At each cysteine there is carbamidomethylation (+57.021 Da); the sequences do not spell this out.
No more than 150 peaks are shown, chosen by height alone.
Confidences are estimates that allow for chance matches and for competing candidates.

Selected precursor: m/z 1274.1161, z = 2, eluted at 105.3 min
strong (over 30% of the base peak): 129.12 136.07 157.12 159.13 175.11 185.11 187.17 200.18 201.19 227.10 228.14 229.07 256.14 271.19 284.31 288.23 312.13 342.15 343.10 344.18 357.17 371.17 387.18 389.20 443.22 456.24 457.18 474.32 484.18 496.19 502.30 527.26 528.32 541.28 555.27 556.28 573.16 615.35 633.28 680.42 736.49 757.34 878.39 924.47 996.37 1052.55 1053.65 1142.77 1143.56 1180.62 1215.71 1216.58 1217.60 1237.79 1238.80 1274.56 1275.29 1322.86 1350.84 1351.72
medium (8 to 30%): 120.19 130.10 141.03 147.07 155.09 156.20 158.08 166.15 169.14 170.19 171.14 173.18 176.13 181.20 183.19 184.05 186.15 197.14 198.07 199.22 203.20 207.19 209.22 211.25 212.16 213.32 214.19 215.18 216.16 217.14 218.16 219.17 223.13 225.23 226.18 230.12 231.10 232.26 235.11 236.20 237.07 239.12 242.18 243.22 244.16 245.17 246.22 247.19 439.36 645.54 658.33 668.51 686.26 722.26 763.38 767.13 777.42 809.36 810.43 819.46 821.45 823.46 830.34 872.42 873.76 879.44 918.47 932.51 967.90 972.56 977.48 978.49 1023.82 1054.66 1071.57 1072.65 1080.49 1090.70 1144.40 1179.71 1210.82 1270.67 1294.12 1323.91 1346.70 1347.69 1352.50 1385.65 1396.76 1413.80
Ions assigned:
680.42: y6
809.36: y7 +E
972.56: y8 +Y
1071.57: y9 +V
1142.77: y10 +A
1270.67: y11 +K
1385.65: y12 +D
1023.82: y18++
203.20: b2 +DS
389.20: b4 +AD
502.30: b5 +L
615.35: b6 +L
686.26: b7 +A
757.34: b8 +A
157.12: y1-H2O
228.14: y2-H2O
185.11: b2-H2O
256.14: b3-H2O
371.17: b4-H2O
484.18: b5-H2O
668.51: b7-H2O
658.33: a7
175.11: y1 or a2
136.07: immonium Y
Top hit: DSADLLAAYELDKAVYEAAYEAR
Match confidence: 99%
Alternative assignments: nothing close
Molecular formula: C113H171N27O40
Mass error: -0.0 ppm
Matched intensity: 20%
Backbone bonds with an ion: 13 of 22
Observed mass: 2546.218 Da

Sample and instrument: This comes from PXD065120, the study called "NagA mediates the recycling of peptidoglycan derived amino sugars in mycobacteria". The biological source of the sample is Mycolicibacterium smegmatis. The sample: material: whole cells; medium: Middlebrook 7H9; time: mid-exponential phase (OD600 0.8); genotype: wild type. Cleaved with trypsin. For these measurements the instrument was Orbitrap Fusion. Fragment masses are of low resolution, good to about 0.5 m/z.